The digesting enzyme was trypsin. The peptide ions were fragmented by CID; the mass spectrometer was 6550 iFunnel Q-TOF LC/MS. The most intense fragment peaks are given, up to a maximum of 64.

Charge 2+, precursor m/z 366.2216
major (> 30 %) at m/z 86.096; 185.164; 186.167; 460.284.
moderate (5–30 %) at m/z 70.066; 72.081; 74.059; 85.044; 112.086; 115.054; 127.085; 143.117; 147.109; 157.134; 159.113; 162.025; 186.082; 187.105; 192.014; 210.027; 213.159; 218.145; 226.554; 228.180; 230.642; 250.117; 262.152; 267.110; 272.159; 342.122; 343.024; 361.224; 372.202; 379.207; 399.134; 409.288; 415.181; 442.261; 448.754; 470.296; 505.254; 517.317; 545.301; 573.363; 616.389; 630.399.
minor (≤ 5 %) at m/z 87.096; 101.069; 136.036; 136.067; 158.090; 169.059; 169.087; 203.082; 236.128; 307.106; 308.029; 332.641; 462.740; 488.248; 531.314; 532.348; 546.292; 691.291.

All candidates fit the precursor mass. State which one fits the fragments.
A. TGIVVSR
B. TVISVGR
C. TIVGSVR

Answer: A
Per candidate, the matched b and y ions number 7 for A, 2 for B and 3 for C.

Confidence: 90%
Peak annotations:
72.08  imm. V
74.06  a1
86.10  imm. L/I
112.09  imm. R-NH3
158.09  y1-NH3
262.15  y2
272.16  b3
361.22  y3
460.28  y4
470.30  b5
573.36  y5
630.40  y6